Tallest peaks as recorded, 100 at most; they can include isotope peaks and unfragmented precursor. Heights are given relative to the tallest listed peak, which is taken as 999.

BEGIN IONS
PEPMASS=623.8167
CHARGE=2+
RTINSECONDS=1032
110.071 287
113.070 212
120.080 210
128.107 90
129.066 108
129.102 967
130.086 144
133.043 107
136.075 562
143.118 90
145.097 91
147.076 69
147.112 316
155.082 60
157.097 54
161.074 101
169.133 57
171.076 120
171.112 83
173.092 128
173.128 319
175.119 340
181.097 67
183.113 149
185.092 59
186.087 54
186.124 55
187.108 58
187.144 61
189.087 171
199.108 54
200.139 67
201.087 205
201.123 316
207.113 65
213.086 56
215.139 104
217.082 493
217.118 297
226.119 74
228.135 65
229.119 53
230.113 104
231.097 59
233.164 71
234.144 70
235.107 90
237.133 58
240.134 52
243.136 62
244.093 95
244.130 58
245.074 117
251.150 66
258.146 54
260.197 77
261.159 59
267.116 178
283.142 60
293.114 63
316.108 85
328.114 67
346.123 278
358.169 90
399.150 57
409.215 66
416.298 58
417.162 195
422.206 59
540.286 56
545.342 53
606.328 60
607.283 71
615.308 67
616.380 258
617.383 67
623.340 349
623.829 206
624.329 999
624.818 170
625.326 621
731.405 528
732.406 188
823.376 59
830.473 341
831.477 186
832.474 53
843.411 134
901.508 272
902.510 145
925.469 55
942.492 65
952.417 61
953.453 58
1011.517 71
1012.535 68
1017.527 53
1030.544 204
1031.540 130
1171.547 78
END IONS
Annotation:
mz,ion
731.405,y6
217.082,b2
830.473,y7
175.119,y1
346.123,b3
901.508,y8
616.380,y5
1030.544,y9
417.162,b4
732.406,y6 isotope
831.477,y7 isotope
189.087,a2
902.510,y8 isotope
1031.540,y9 isotope
1012.535,y9-H2O
617.383,y5 isotope
328.114,b3-H2O
615.308,precursor-NH3++
416.298,y3
399.150,b4-H2O
832.474,y7 2nd isotope
545.342,y4
Best hit: TDEAVDAELKR (0.99)
Modifications: none; Formula: C51H87N15O21; Precursor error: -1.0 ppm; Cleavages seen: 8 of 10; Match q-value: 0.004; Measured neutral mass: 1245.619 Da; Residues whose order the peaks leave open: T1-D2, L9-K10

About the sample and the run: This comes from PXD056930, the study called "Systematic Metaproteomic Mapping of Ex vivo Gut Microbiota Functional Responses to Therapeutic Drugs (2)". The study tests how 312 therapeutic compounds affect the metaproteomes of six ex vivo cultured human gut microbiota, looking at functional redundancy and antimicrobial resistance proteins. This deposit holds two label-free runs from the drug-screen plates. Experimental condition: organism: human gut metagenome; material: feces (ex vivo cultured gut microbiota). Digest: trypsin. Spectra from Orbitrap Exploris 480, fragmentation method HCD.